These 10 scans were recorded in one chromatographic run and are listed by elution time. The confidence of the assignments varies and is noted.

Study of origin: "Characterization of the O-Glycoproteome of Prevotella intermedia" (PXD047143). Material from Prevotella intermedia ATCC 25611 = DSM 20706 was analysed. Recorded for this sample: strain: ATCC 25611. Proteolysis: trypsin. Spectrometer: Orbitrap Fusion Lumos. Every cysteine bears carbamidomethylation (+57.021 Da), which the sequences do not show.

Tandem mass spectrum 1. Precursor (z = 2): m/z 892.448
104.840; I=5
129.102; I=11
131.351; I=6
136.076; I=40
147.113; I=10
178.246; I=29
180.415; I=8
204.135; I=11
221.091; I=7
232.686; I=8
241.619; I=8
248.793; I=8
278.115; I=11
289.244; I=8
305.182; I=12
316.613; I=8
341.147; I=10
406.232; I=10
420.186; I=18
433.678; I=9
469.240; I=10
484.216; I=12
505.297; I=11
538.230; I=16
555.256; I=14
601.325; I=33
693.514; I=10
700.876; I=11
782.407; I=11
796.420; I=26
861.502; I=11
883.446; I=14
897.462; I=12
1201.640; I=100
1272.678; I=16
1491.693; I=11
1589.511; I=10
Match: YGYGAAPQDKLDVTTGK [near certain, 99%]
Modifications: none | Chemical formula: C79H122N20O27 | Order taken from the database: Y1-G2, G4-A5, P7-D9, K10-D12
Peak assignments:
129.102: y1-H2O
136.076: imm Y
147.113: y1
204.135: y2
221.091: b2
278.115: int GYG
305.182: y3
341.147: int PQD
406.232: y4
469.240: int PQDK
505.297: y5
601.325: y11^2
700.876: y14^2
782.407: y15^2
861.502: y8
883.446: precursor-H2O^2
1201.640: y11
1272.678: y12

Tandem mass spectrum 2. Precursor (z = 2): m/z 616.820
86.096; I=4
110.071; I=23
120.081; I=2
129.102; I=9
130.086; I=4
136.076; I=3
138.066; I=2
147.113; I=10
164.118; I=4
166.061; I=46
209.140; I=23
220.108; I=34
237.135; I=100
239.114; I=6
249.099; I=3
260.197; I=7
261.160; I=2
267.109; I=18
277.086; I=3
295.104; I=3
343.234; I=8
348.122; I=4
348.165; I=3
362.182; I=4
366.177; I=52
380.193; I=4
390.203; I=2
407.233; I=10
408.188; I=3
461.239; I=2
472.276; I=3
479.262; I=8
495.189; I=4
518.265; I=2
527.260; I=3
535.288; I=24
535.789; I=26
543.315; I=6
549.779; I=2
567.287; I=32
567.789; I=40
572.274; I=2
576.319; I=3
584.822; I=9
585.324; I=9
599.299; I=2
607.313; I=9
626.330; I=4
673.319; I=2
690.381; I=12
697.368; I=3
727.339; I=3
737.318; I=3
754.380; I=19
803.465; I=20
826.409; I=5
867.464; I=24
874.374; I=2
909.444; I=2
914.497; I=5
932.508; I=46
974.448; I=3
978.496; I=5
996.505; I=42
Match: VHELFAEM[Oxidation]LK [near certain, 99%]
Modifications: oxidation on M8 | Chemical formula: C56H89N13O16S | Order taken from the database: none
Peak assignments:
86.096: imm L/I
110.071: imm H
120.081: imm F
129.102: y1-H2O
130.086: y1-NH3
147.113: y1
209.140: a2
237.135: b2
239.114: int HE-CO
249.099: int HE-H2O
260.197: y2
261.160: int LF
267.109: int HE
277.086: int EM[Oxidation]
343.234: y3-CH4SO
348.122: int AEM[Oxidation]
348.165: b3-H2O
362.182: int HEL-H2O
366.177: b3
380.193: int HEL
390.203: y3-NH3
407.233: y3
461.239: int ELFA
472.276: y4-CH4SO
479.262: b4
495.189: int FAEM[Oxidation]
518.265: y4-H2O
527.260: int HELF
535.288: y9-CH4SO^2
535.789: y9-CH4SO^2 M+1
543.315: y5-CH4SO
567.287: y9^2
567.789: y9^2 M+1
584.822: precursor-CH4SO^2
585.324: precursor-CH4SO^2 M+1
607.313: y5
626.330: b5
690.381: y6-CH4SO
697.368: b6
754.380: y6
803.465: y7-CH4SO
826.409: b7
867.464: y7
909.444: b8-CH4SO
932.508: y8-CH4SO
978.496: y8-H2O
996.505: y8

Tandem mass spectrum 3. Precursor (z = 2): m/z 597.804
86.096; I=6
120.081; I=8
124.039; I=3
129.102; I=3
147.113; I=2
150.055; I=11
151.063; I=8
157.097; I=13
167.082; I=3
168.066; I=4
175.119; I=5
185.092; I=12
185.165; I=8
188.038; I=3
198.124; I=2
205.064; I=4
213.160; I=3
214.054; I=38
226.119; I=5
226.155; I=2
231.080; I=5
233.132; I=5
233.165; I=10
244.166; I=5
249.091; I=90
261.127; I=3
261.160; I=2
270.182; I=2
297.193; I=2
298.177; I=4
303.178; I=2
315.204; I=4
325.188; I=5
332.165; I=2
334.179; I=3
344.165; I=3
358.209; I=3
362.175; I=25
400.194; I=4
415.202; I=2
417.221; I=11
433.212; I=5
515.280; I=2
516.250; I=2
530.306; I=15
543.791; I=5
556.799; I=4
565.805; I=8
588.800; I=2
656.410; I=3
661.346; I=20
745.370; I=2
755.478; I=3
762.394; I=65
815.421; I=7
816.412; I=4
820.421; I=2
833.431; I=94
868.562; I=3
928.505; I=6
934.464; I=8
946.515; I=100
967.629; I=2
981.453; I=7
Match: TM[Oxidation]IATMLNQR [near certain, 99%]
Modifications: oxidation on M2 | Chemical formula: C48H87N15O16S2 | Order taken from the database: T1-M2
Peak assignments:
86.096: imm L/I
175.119: y1
185.092: b2-CH4SO
231.080: b2-H2O
233.132: int M[Oxidation]I-CO
249.091: b2
261.127: int M[Oxidation]I
298.177: b3-CH4SO
303.178: y2
332.165: int M[Oxidation]IA
334.179: a3
344.165: b3-H2O
362.175: b3
400.194: y3-NH3
415.202: b4-H2O
417.221: y3
433.212: b4
516.250: b5-H2O
530.306: y4
565.805: precursor-CH4SO^2
588.800: precursor-H2O^2
661.346: y5
745.370: y6-NH3
762.394: y6
815.421: y7-H2O
816.412: y7-NH3
833.431: y7
928.505: y8-H2O
946.515: y8

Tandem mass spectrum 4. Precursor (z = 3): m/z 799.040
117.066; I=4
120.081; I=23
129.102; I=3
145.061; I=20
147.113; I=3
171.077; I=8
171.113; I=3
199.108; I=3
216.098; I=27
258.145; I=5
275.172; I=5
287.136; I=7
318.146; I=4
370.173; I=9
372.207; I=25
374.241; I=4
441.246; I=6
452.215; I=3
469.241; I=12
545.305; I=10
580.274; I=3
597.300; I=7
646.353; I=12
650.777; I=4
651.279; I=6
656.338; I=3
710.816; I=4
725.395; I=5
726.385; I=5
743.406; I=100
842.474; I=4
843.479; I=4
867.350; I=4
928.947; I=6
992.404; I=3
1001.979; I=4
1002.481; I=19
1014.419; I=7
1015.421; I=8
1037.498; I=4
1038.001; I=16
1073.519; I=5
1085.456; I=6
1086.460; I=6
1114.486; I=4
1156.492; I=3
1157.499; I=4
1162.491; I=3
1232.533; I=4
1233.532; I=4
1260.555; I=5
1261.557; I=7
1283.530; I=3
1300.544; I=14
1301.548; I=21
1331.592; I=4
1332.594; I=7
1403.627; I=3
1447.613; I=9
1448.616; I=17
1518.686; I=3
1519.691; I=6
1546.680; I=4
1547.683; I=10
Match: SGVTFENMPQEADFVPTGNVQK [very likely, 90%]
Modifications: none | Chemical formula: C104H159N27O36S | Order taken from the database: S1-G2, V3-F14, G18-N19
Peak assignments:
117.066: a2
120.081: imm F
129.102: y1-H2O
145.061: b2
147.113: y1
171.113: int PT-CO
199.108: int PT
258.145: y2-NH3
275.172: y2
370.173: int PTGN
372.207: y7^2
374.241: y3
469.241: int PTGNV
545.305: y5
597.300: int PTGNVQ
646.353: y6
725.395: y7-H2O
726.385: y7-NH3
743.406: y7
842.474: y8
843.479: y8 M+1

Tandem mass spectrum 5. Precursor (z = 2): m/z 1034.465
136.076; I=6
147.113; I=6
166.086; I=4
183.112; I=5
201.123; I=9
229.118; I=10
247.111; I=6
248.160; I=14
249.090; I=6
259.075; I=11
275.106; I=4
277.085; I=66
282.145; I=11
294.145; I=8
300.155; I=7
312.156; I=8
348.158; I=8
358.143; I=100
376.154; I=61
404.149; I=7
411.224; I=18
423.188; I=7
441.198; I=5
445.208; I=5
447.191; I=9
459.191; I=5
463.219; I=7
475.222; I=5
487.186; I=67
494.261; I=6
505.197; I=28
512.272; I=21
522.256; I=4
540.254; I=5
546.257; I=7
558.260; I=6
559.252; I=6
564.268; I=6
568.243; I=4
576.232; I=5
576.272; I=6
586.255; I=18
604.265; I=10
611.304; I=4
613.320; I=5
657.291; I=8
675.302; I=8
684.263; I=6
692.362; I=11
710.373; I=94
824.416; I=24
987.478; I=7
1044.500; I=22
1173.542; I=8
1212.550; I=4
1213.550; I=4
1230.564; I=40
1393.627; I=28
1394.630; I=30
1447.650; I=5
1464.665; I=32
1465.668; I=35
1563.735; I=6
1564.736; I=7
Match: EVM[Oxidation]EVAYGEGYNPTTYTK [near certain, 99%]
Modifications: oxidation on M3 | Chemical formula: C91H134N20O33S | Order taken from the database: E1-V2
Peak assignments:
136.076: imm Y
147.113: y1
201.123: a2
229.118: b2
247.111: int VM[Oxidation]
248.160: y2
249.090: int M[Oxidation]E-CO
259.075: int M[Oxidation]E-H2O
277.085: int M[Oxidation]E
282.145: int EVA-H2O
300.155: int EVA
312.156: b3-CH4SO
348.158: a3
358.143: b3-H2O
376.154: b3
411.224: y3
441.198: b4-CH4SO
447.191: int M[Oxidation]EVA
463.219: int EVAY
475.222: int VM[Oxidation]EV
487.186: b4-H2O
494.261: y4-H2O
505.197: b4
512.272: y4
564.268: int PTTYT
576.272: a5
586.255: b5-H2O
604.265: b5
611.304: b6-CH4SO
613.320: y5
657.291: b6-H2O
675.302: b6
692.362: y6-H2O
710.373: y6
824.416: y7
987.478: y8
1044.500: y9
1173.542: y10
1212.550: y11-H2O
1213.550: y11-H2O M+1
1230.564: y11
1393.627: y12
1394.630: y12 M+1
1447.650: y13-NH3
1464.665: y13
1465.668: y13 M+1
1563.735: y14
1564.736: y14 M+1

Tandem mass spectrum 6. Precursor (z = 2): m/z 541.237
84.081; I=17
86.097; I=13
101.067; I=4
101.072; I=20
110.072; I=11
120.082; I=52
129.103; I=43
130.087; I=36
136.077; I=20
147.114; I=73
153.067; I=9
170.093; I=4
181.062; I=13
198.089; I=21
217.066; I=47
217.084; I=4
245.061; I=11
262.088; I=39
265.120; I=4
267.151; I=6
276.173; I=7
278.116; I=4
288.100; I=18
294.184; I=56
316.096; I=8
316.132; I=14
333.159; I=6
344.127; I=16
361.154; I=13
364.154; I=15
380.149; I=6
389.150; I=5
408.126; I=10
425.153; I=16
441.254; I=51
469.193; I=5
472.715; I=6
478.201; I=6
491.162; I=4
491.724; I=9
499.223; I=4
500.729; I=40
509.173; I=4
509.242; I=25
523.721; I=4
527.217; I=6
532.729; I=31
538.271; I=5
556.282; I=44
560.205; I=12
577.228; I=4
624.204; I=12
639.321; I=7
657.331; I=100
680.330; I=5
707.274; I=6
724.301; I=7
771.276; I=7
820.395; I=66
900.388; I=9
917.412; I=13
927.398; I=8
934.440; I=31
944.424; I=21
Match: M[Oxidation]NYTDFFK [near certain, 99%]
Modifications: oxidation on M1 | Chemical formula: C50H68N10O15S | Order taken from the database: none
Peak assignments:
84.081: imm K-NH3
120.082: imm F
129.103: y1-H2O
130.087: y1-NH3
136.077: imm Y
147.114: y1
198.089: b2-CH4SO
217.084: int TD
245.061: b2-NH3
262.088: b2
265.120: int YT
276.173: y2-H2O
278.116: int NY
294.184: y2
361.154: b3-CH4SO
364.154: int TDF
380.149: int YTD
408.126: b3-NH3
425.153: b3
441.254: y3
509.173: b4-NH3
509.242: precursor-CH4SO^2
527.217: int YTDF
532.729: precursor-NH3^2
538.271: y4-H2O
556.282: y4
577.228: b5-CH4SO
624.204: b5-NH3
639.321: y5-H2O
657.331: y5
724.301: b6-CH4SO
771.276: b6-NH3
820.395: y6
917.412: y7-NH3
934.440: y7

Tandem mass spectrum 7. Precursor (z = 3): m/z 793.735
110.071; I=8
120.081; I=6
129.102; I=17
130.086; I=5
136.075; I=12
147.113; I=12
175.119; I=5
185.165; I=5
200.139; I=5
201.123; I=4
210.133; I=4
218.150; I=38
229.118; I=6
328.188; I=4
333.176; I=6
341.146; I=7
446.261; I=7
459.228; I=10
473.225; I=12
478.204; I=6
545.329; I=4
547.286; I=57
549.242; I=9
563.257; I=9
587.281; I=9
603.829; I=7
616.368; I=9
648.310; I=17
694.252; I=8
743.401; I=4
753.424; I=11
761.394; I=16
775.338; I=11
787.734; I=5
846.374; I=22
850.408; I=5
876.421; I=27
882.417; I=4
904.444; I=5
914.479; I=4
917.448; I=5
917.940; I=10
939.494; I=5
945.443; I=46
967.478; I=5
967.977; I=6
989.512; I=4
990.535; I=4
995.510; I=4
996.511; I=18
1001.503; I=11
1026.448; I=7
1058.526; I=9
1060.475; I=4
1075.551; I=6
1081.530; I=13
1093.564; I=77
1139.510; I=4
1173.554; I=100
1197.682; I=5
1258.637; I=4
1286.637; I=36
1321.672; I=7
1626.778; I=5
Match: GNSFRPDAVIDLPGGEHAVIDAK picked at isotope +1 [very likely, 90%]
Modifications: none | Chemical formula: C104H164N30O34 | Order taken from the database: G1-I10, G15-E16
Peak assignments:
110.071: imm H
120.081: imm F
129.102: y1-H2O
130.086: y1-NH3
147.113: y1
200.139: y2-H2O
201.123: y2-NH3
218.150: y2
328.188: int VID
333.176: y3
341.146: int PGGE
446.261: y4
478.204: int PGGEH
545.329: y5
547.286: y11^2
549.242: int PGGEHA
603.829: y12^2
616.368: y6
753.424: y7
787.734: precursor-NH3^3
917.448: b18^2
939.494: y9
996.511: y10
1075.551: y11-H2O
1093.564: y11
1321.672: y13

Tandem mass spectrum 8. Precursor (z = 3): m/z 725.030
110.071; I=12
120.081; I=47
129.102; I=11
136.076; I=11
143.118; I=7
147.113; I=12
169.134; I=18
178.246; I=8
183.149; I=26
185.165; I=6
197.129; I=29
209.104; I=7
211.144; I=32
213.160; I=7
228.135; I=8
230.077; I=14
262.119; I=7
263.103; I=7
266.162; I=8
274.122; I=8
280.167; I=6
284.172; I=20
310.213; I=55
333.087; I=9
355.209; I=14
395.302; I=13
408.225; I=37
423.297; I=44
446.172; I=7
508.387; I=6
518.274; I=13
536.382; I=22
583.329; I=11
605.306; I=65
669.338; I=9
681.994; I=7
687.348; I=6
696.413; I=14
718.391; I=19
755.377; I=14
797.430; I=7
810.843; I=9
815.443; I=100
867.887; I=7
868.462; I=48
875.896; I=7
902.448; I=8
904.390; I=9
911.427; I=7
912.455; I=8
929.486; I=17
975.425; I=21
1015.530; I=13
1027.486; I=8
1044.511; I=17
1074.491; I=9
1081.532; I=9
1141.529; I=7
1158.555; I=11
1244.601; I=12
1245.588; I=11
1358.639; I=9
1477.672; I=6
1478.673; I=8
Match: IPVILCGDFNDNPISYAHK [very likely, 90%] or PIVILCGDFNDNPISYAHK [long shot, 5%]
The order of two neighbouring residues is in doubt.
Modifications: only the fixed ones | Chemical formula: C98H149N25O29S | Order taken from the database: I1-P2, G7-D8
Peak assignments under the best match:
110.071: imm H
120.081: imm F
129.102: y1-H2O
136.076: imm Y
147.113: y1
169.134: int PV-CO
183.149: a2
185.165: int VI-CO
197.129: int PV
209.104: int AH
211.144: b2
213.160: int VI
230.077: int ND
262.119: int FN
263.103: int DF
266.162: y2-H2O
274.122: int LC
284.172: y2
310.213: b3
333.087: int CGD
355.209: y3
395.302: a4
408.225: y7^2
423.297: b4
446.172: int LCGD
508.387: a5
518.274: y4
536.382: b5
583.329: int PVILC
605.306: y5
669.338: int PISYAH
696.413: b6
718.391: y6
797.430: y7-H2O
810.843: y14-NH3^2
815.443: y7
868.462: b8
875.896: y15^2
912.455: y8-NH3
929.486: y8
1015.530: b9
1027.486: y9-NH3
1044.511: y9
1141.529: y10-NH3
1158.555: y10
1244.601: b11
1358.639: b12
1477.672: y13
1478.673: y13 M+1
Probable second peptide in the scan: GIGFVAFYM[Oxidation]EGNK (2+, m/z 724.85): b3 228.135, y7 904.390, y8 975.425, y9 1074.491

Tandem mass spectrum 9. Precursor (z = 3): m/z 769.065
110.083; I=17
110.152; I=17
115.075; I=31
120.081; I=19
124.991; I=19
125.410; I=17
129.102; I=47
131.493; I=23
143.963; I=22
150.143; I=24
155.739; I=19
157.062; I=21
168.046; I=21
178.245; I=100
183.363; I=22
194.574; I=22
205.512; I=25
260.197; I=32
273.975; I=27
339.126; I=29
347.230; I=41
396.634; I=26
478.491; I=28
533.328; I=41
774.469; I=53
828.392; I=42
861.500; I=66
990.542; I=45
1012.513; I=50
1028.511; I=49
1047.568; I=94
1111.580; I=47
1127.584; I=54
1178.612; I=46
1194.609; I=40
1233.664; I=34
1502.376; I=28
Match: KPADMEVGLAVM[Oxidation]GESAGISVSIK [likely, 80%] or KPADM[Oxidation]EVGLAVMGESAGISVSIK [long shot, 5%]
These differ only in where the modification sits.
Peak assignments under the best match:
129.102: y1-H2O
260.197: y2
347.230: y3
533.328: y5
774.469: y8
828.392: b8
861.500: y9
990.542: y10
1012.513: b10
1047.568: y11
1111.580: b11
1194.609: y12

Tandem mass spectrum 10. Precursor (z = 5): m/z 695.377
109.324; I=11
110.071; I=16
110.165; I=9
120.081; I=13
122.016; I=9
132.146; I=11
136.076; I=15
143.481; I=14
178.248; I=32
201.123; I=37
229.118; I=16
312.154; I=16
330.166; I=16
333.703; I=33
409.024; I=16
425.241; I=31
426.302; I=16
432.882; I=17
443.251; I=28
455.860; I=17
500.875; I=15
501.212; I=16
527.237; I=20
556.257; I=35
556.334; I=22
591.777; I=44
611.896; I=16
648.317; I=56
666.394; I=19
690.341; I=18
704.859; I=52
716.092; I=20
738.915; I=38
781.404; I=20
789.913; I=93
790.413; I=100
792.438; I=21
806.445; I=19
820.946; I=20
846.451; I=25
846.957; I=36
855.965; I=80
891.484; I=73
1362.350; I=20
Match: DITLIDKWAHIGLYAALGLIIAHEYFHNHK [very likely, 90%]
Modifications: none | Chemical formula: C165H246N42O41 | Order taken from the database: D1-I2, D6-L13, Y14-A15, G18-L19, H23-K30
Peak assignments:
110.071: imm H
120.081: imm F
136.076: imm Y
201.123: a2
229.118: b2
312.154: b3-H2O
330.166: b3
425.241: b4-H2O
443.251: b4
501.212: int AHEY
556.257: y8^2
556.334: b5
591.777: y9^2
648.317: y10^2
704.859: y11^2
738.915: b13^2
781.404: y13-NH3^2
789.913: y13^2
790.413: y13^2 M+1
846.451: y14^2
846.957: b15-H2O^2
855.965: b15^2
891.484: b16^2